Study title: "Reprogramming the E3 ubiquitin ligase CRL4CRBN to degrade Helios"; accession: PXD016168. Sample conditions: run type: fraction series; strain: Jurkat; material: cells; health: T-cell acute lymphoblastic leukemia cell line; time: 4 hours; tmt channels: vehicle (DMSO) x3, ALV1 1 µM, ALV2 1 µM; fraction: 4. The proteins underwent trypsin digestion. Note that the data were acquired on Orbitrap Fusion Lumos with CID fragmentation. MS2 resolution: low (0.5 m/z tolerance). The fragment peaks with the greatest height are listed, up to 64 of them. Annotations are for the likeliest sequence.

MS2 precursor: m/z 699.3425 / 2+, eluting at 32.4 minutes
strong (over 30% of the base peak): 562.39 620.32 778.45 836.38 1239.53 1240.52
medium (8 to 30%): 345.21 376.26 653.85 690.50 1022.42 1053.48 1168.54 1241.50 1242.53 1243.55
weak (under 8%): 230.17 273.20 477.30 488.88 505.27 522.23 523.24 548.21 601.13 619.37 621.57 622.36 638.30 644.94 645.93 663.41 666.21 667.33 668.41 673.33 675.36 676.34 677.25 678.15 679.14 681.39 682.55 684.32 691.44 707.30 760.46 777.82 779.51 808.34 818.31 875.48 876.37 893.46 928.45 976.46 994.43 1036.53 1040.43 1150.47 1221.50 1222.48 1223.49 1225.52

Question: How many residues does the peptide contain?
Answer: 7 residues long.

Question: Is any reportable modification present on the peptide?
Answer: Affirmative: a TMT 6/10/11-plex tag on the N-terminus, carbamidomethylation on C2 and a TMT 6/10/11-plex tag on K7.

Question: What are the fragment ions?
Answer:
ion	m/z
y1+ +K[+229.1629]	376.26
y2+ +W	562.39
y3+ +E	691.44
y4+ +S	778.45
y5+ +D	893.46
y6+ +C[+57.0215]	1053.48
b1+ +[+229.1629]-D	345.21
b2+ +C[+57.0215]	505.27
b3+ +D	620.32
b4+ +S	707.30
b5+ +E	836.38
b6+ +W	1022.42
y3-H2O+	673.33
y4-H2O+	760.46
y5-H2O+	875.48
y6-NH3+	1036.53
b5-H2O+	818.31
a2+	477.30
a5+	808.34
a6+	994.43
precursor-H2O++	690.50
y4+ M+1	779.51

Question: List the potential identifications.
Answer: [+229.1629]-DC[+57.0215]DSEWK[+229.1629]
Probability correct: 0.99

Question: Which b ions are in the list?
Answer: b1, b2, b3, b4, b5 and b6.

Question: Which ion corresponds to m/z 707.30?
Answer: mz=707.30; ion=b4+; description=the first 4 residues (DCDS), charge 1+

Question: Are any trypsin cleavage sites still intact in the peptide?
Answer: Count: 0.

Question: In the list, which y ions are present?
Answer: y1, y2, y3, y4, y5 and y6.